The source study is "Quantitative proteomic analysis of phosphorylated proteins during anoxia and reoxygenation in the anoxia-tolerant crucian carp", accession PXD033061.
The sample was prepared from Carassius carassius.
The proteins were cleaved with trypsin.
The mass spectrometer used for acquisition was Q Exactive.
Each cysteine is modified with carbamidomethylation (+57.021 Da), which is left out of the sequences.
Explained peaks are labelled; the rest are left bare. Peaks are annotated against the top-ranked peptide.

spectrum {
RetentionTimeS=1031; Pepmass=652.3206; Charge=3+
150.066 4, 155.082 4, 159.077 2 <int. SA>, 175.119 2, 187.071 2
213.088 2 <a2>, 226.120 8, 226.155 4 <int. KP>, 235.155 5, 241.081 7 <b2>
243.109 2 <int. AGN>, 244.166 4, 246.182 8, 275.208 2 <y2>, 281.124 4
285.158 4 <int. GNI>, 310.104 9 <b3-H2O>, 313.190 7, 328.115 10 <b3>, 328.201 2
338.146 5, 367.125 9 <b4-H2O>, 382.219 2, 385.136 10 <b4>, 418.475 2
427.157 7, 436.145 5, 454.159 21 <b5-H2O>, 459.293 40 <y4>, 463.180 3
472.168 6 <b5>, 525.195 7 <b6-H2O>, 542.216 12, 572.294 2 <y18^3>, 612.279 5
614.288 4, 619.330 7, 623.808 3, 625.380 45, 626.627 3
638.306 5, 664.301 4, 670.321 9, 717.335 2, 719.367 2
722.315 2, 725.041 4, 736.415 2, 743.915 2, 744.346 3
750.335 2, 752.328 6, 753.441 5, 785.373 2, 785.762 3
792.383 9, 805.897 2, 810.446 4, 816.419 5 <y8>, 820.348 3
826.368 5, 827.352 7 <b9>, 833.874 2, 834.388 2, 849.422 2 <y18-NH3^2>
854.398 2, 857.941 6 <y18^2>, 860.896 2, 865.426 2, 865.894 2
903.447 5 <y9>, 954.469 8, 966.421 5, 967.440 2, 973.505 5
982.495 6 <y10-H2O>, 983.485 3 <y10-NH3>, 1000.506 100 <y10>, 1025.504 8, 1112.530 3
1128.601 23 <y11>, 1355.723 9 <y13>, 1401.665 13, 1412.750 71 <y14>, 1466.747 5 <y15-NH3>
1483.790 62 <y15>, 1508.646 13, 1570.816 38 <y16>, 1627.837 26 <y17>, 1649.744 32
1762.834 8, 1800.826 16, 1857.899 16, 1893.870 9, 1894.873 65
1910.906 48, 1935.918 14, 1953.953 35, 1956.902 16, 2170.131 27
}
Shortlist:
* [Gln->pyro-Glu]-QESGSAGNIKPSGGQDPSKK: 0.99
Mods: cyclisation to pyroglutamate on the N-terminus; Molecular formula: C80H131N25O32; Theoretical neutral mass: 1953.9392 Da; Bond coverage: 12 of 19; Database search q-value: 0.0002; Observed mass: 1953.940 Da; Residues the ladder does not order: Q1-E2, N8-I9, G13-D16, P17-S18